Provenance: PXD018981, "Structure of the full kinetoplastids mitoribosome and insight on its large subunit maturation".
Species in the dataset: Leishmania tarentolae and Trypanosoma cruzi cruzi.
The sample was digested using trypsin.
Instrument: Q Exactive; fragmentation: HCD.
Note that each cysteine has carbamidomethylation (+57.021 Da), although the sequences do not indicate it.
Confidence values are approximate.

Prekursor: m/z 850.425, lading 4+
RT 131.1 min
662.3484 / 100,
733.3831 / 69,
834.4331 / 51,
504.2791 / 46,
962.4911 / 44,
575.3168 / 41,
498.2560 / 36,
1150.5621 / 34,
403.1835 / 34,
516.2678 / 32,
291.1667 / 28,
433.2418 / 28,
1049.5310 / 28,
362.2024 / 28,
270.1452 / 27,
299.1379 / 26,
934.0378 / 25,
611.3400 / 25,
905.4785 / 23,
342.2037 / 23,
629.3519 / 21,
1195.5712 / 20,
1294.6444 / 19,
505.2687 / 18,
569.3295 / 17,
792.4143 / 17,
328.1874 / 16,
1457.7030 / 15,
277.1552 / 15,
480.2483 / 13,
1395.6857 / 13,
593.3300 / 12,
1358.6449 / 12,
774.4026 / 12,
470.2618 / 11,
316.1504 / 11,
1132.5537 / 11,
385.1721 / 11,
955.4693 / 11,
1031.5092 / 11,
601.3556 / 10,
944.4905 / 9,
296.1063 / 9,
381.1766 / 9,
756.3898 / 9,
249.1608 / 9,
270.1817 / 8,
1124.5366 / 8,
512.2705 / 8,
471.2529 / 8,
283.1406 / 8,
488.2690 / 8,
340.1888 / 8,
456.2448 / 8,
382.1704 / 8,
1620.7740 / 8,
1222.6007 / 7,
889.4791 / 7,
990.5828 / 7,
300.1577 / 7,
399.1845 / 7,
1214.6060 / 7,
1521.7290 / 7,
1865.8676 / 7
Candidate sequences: {"STVDLLYYPLEENAERNAAVTSGATASAAAASGK": "99%"}
PTMs: none | Monoisotopic mass: 3397.6638 Da | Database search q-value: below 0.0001 | Protein's organism: Leishmania tarentolae | Residues the ladder does not order: S1-D4, P9-V20, S32-K34
Fragment annotation:
mz,ion
662.3484,y8
733.3831,y9
834.4331,y10
504.2791,y6
962.4911,y12
575.3168,y7
498.2560,b5-H2O
1150.5621,y14
403.1835,b4
516.2678,b5
291.1667,y3
433.2418,y5
1049.5310,y13
362.2024,y4
270.1452,b3-H2O
611.3400,b6-H2O
905.4785,y11
342.2037,internal DLL
629.3519,b6
505.2687,internal DLLY
792.4143,b7
328.1874,internal VDL
277.1552,internal LY
774.4026,b7-H2O
316.1504,internal TVD
1132.5537,y14-H2O
385.1721,b4-H2O
1031.5092,y13-H2O
601.3556,a6
249.1608,internal LY-CO
488.2690,a5
340.1888,internal PLE
1222.6007,y26^2+